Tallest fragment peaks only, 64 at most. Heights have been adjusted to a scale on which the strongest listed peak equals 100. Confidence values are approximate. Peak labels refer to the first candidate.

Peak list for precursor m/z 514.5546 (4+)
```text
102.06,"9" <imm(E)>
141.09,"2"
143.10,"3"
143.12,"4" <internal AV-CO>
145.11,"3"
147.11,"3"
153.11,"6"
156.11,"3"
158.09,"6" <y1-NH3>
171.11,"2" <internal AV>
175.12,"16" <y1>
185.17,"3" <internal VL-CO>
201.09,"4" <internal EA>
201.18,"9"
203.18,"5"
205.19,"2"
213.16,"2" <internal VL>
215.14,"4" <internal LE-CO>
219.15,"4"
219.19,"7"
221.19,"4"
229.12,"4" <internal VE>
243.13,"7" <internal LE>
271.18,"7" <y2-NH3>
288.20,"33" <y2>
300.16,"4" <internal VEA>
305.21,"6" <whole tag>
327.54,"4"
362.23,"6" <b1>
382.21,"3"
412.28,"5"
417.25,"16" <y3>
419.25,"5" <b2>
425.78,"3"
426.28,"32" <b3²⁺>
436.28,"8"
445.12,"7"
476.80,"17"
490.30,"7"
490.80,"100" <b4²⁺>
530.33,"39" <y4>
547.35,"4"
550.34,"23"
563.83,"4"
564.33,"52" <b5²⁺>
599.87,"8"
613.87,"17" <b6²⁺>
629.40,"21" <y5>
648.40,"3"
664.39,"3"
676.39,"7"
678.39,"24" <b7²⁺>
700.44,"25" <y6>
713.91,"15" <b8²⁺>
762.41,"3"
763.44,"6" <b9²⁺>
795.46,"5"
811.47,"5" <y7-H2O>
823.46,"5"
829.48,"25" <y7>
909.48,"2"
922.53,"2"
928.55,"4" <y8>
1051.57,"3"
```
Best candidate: [+304.2054]-GGK[+304.2054]EFVEAVLELR
How sure: 99%
Modified residues: an iTRAQ 8-plex tag on the N-terminus and an iTRAQ 8-plex tag on K3 | Formula: C79[13C]14H155N23[15N]2O26 | Precursor error: -4.5 ppm | Matched intensity: 74% | Cleavages seen: 12 of 12 | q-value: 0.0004 | Measured neutral mass: 2054.189 Da | Stretches of unproven order: none

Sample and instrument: This one is from Rattus rattus. Proteins digested, iTRAQ 8-plex labelled, pooled, fractionated by liquid chromatography (fractions each run separately), analysed by LC-MS/MS on LTQ Orbitrap Velos. Sample conditions: material: INS-1E insulinoma cells; strain: INS-1E. Proteins were subjected to digestion with trypsin. Measured on LTQ Orbitrap Velos (HCD).